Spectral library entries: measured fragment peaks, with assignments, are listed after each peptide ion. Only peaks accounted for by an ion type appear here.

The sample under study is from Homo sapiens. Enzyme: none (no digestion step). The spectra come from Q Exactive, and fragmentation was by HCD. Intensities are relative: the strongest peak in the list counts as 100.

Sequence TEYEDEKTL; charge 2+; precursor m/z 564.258
84.045|5 imm(E-H2O),84.081|6 imm(K-NH3),86.097|19 imm(L/I)
102.055|6 imm(E),132.102|12 y1,136.076|31 imm(Y)
203.103|100 a2,231.098|88 b2,233.149|10 y2
265.118|11 int EY-CO,293.113|13 int EY,361.244|12 y3
373.172|6 int DEK,394.160|6 b3,408.139|7 int YED
449.214|6 y7²⁺,490.289|9 y4,537.183|11 int EYED
605.315|18 y5,716.344|6 y6-H2O,734.356|16 y6
879.407|6 y7-H2O,897.419|52 y7
Posterior probability: 99%

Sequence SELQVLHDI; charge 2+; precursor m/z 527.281
86.097|100 imm(L/I),110.072|10 imm(H),132.102|22 y1
189.087|34 a2,215.139|13 int EL-CO,217.082|51 b2
242.150|12 int LQ,243.134|28 int EL,251.150|8 int LH
330.165|7 b3,384.187|26 y3,497.273|12 y4
596.340|17 y5,706.388|11 y6-H2O,707.375|12 y6-NH3
724.397|11 y6,837.483|19 y7
Posterior probability: 99%

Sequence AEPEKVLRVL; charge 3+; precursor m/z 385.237
84.081|30 imm(K-NH3),86.097|95 imm(L/I),102.055|46 imm(E)
132.102|17 y1,173.092|96 a2,201.087|44 b2
318.544|24 y8³⁺,477.311|100 y8²⁺,500.355|30 y4
599.424|36 y5,727.518|44 y6,856.561|22 y7
Posterior probability: 99%

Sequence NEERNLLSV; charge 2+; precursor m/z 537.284
84.045|6 imm(E-H2O),86.097|100 imm(L/I),87.056|4 a1
102.055|7 imm(E),118.086|12 y1,201.124|6 int LS
205.118|33 y2,378.685|5 b6²⁺,643.277|8 b5
728.366|5 a6,756.362|20 b6,830.473|10 y7
869.447|23 b7,956.480|4 b8
Posterior probability: 98%

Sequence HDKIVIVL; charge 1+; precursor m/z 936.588
72.082|22 imm(V),84.081|9 imm(K-NH3),86.097|34 imm(L/I)
110.072|11 imm(H),231.171|18 y2,253.093|16 b2
381.188|18 b3,476.263|31 b4-H2O,494.274|38 b4
593.341|77 b5,678.431|8 a6,684.502|8 y6
706.424|100 b6,805.494|92 b7
Posterior probability: 98%